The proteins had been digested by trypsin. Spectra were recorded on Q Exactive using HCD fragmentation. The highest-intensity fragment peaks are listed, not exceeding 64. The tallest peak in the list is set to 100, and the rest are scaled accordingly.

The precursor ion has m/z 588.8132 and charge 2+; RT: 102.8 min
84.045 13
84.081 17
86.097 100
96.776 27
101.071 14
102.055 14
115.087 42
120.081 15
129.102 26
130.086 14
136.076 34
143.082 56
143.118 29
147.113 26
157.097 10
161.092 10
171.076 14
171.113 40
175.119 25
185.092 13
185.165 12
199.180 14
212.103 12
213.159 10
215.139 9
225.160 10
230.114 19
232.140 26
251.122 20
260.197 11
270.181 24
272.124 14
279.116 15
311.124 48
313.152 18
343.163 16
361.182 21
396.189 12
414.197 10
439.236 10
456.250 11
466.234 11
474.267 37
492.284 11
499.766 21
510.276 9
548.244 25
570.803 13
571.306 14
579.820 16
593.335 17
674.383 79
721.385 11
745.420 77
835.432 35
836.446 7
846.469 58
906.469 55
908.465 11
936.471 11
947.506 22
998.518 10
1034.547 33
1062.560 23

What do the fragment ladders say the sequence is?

Since the precursor at m/z 588.8132 has charge 2+, its neutral mass is 1175.612 Da.

y series, C-terminal end first, starting from the mass of water plus a proton (19.018):
y1 175.119: +156.101 = R
y2 232.140: +57.021 = G
y3 361.182: +129.042 = E
y4 474.267: +113.085 = L/I
y6 674.383: +200.116 = a gap that fits L/I + S, or T + V (order open)
y7 745.420: +71.037 = A
y8 846.469: +101.049 = T
y10 1034.547: +188.078 = a gap that fits G + M, or S + T (order open)
Beyond the last y ion, up to the whole peptide (MH+): 142.07 = a gap consistent with A + A

Beginning at a proton (1.007), read the b ions from the N-terminus:
b2 143.082: +142.075 = a gap consistent with A + A
b3 230.114: +87.032 = S

Across the two ladders, b 230.114 to the complement of y 846.469: 101.04 = T

Result: [142.075 Da]STTA[200.116 Da]LEGR, incomplete where a mass is shown. Each L may be isoleucine.

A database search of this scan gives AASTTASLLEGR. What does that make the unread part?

142.075 = AA (calculated 142.074)
200.116 = SL (calculated 200.116)
Total: 1175.615 Da calculated, 1175.612 Da from the precursor.

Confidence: confident, 99%
Annotation: 175.119 -> y1, 232.140 -> y2, 361.182 -> y3, 474.267 -> y4, 674.383 -> y6, 745.420 -> y7, 846.469 -> y8, 1034.547 -> y10, 143.082 -> b2, 230.114 -> b3, 212.103 -> b3-H2O, 313.152 -> b4-H2O, 414.197 -> b5-H2O, 115.087 -> a2, 84.045 -> Imm-E-H2O, 86.097 -> Imm-L/I, 102.055 -> Imm-E
Further peaks fit a co-eluting peptide: LGVANQTTMLK (2+, m/z 588.33): 147.113 -> y1, 171.113 -> b2, 260.197 -> y2, 270.181 -> b3, 492.284 -> y4, 593.335 -> y5, 835.432 -> y7, 906.469 -> y8, 1062.560 -> y10